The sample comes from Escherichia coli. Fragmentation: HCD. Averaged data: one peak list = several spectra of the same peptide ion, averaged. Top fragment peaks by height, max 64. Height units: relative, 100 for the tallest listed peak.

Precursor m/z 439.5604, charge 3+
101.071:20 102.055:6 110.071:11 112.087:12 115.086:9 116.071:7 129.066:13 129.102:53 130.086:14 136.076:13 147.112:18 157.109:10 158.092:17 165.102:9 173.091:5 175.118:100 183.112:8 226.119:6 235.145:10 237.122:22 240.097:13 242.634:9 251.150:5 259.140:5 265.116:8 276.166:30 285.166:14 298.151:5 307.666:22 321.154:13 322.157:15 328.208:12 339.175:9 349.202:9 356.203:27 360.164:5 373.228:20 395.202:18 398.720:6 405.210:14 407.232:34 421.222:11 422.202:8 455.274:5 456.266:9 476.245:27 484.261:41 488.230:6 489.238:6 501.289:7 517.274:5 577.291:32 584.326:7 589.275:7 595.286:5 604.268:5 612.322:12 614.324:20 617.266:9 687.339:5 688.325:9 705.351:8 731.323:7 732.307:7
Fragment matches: 175.118 y1, 484.261 b4, 577.291 y5, 276.166 y2, 356.203 b3, 476.245 y4, 101.071 imm Q, 158.092 y1-NH3, 405.210 y3, 285.166 b2, 612.322 b5, 328.208 a3, 112.087 imm R-NH3, 157.109 y1-H2O, 339.175 b3-NH3, 688.325 y6-NH3, 242.634 b4²⁺, 456.266 a4, 705.351 y6, 584.326 a5, 102.055 imm E, 173.091 internal TA, 259.140 y2-NH3, 687.339 y6-H2O, 298.151 b5-NH3²⁺
Leading candidate: RQAQQQTAETR - 0.99
Elemental formula: C51H89N21O20
Calculated monoisotopic mass: 1315.6593 Da
Intensity explained: 49%
Cleavages seen: 9 of 10
From protein: Ribonuclease E (rne, P21513)
Organism: Escherichia coli
Residues the ladder does not order: R1-Q2